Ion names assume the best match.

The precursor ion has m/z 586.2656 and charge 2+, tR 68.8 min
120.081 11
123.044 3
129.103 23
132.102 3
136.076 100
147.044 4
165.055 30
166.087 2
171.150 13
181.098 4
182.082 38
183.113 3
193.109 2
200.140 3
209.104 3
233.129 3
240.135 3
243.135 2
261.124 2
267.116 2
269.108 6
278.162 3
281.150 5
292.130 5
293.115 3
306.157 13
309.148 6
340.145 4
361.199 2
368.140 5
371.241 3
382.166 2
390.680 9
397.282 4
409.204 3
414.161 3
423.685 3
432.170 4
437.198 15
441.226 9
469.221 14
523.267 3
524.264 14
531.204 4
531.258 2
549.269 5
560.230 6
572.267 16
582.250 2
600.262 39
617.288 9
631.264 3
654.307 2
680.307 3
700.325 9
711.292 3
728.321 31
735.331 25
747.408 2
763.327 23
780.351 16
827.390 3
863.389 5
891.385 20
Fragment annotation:
182.082 → y1+
281.150 → y2+
261.124 → b2+
469.221 → b4+
600.262 → b5+
763.327 → b6+
382.166 → b6++
891.385 → b7+
582.250 → b5-H2O+
233.129 → a2+
441.226 → a4+
572.267 → a5+
735.331 → a6+
863.389 → a7+
209.104 → internal-AH
269.108 → internal-HM
292.130 → internal-YQ
306.157 → internal-PAH
340.145 → internal-AHM
432.170 → internal-HMY
437.198 → internal-PAHM
560.230 → internal-HMYQ
728.321 → internal-PAHMYQ
136.076 → imm Y
Call: YPAHMYQVY (confidence 0.99)
Mods: none
Formula: C56H74N12O14S
Precursor mass error: -0.1 ppm
Explained intensity: 63%
Backbone bonds with an ion: 6 of 8
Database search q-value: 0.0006
Protein match: Class E basic helix-loop-helix protein 40 (BHLHE40, O14503)
Species: Homo sapiens
Precursor neutral mass: 1170.517 Da
Order not fixed by the main ion series: Y1-P2, A3-H4

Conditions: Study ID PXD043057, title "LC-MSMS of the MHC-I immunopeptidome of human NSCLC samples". Origin (species): Homo sapiens. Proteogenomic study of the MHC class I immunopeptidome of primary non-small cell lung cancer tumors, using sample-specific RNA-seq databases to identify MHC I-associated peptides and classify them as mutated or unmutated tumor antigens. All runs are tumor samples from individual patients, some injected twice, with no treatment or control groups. Conditions of this sample: material: lung tumor tissue; clinical group: non-small cell lung carcinoma; extract: MHC class I immunoprecipitation (W6/32), eluted peptides. No protease was added before measurement. Which instrument? orbitrap.